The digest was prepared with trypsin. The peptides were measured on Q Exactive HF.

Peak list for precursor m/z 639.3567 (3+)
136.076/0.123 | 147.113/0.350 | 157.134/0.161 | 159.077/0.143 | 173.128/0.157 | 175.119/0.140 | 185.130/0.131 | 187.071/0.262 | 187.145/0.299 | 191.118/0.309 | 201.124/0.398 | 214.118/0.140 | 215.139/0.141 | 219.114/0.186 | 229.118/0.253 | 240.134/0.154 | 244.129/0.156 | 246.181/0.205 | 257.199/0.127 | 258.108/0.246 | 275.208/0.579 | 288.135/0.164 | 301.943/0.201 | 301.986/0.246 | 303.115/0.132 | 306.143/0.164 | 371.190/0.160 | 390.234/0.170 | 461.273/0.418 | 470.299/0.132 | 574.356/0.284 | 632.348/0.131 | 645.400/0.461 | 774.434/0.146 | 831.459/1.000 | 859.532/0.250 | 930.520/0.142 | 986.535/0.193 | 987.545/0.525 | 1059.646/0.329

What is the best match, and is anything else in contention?
VEKITLNMGVGEAIADKK 0.99

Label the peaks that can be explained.
y8 831.459 | y2 275.208 | y10 987.545 | y6 645.400 | y4 461.273 | a2 201.124 | y1 147.113 | internal IT-CO 187.145 | y5 574.356 | internal GE 187.071 | b2 229.118 | internal GEA 258.108 | b9 986.535 | y3 390.234 | internal AI-CO 157.134 | internal GEAI 371.190 | internal DK 244.129 | y7 774.434 | internal GE-CO 159.077 | y9 930.520 | internal IT 215.139 | internal GVG 214.118 | internal NMG 303.115 | b4 470.299 | internal AI 185.130 | y2-H2O 257.199

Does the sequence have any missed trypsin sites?
Uncut after K3 and K17; total 2.